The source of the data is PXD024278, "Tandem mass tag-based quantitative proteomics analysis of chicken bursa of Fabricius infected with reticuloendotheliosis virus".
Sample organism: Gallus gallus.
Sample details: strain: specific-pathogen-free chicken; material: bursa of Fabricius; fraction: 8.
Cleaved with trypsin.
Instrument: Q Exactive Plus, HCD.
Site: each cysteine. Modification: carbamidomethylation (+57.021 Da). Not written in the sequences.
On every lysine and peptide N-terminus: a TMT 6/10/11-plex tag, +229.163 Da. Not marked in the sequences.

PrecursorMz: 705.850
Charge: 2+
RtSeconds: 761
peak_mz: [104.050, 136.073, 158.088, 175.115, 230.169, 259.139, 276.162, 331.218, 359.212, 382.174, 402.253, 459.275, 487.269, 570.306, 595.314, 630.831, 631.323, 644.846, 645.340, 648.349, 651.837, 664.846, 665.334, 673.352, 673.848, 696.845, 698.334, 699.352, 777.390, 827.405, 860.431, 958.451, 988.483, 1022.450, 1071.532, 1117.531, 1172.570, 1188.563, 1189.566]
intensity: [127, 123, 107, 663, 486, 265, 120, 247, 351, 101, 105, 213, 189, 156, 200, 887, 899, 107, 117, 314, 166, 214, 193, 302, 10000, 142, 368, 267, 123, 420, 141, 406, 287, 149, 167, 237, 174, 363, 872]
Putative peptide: EQM[+15.9949]EQMLTR
Match probability: 0.99
Molecular formula: C54[13C]4H100N15[15N]O20S2; Calculated mass: 1409.6846 Da; Matched intensity: 76%; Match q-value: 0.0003; Species: Gallus gallus; Observed mass: 1409.685 Da; Order not fixed by the main ion series: Q5-M6, T8-R9
Annotated peaks: y2 (276.162), y5 (648.349), y6 (777.390), b1 (359.212), b2 (487.269), b6 (1022.450), y2-NH3 (259.139), y5-NH3 (631.323), y7-CH4SO (860.431), y8-CH4SO (988.483), b3-CH4SO (570.306), b4-CH4SO (699.352), b5-CH4SO (827.405), b6-CH4SO (958.451), b7-CH4SO (1071.532), b7-H2O (1117.531), a1 (331.218), a2 (459.275), parent-CH4SO++ (673.848), parent-H2O++ (696.845), imm M (104.050), cleaved tag (230.169)